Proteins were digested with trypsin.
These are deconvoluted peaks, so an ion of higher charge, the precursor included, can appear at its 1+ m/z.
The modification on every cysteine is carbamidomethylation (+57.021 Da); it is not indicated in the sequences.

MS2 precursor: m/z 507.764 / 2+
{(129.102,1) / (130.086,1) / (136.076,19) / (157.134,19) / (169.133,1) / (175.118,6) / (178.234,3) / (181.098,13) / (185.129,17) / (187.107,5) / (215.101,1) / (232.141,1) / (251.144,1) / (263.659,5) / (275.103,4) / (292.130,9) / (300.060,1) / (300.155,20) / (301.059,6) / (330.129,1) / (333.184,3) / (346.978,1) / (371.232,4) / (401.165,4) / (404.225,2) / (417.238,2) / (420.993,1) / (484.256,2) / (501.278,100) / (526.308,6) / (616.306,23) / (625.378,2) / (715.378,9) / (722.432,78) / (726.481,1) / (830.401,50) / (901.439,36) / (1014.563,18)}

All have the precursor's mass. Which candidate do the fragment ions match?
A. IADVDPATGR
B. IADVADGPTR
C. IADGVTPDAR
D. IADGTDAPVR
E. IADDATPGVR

A; IADVDPATGR. Per candidate, the matched b and y ions number 11 for A, 7 for B, 6 for C, 6 for D and 6 for E.

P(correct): 99%
Marked peaks:
- 501.28: y5
- 830.40: y8
- 901.44: y9
- 616.31: y6
- 300.16: b3
- 157.13: a2
- 185.13: b2
- 715.38: y7
- 175.12: y1
- 187.11: int(DV-CO)
- 401.17: int(ADVD)
- 484.26: y5-NH3
- 404.23: y4
- 251.14: y5++
- 330.13: int(DVD)
- 215.10: int(DV)
- 232.14: y2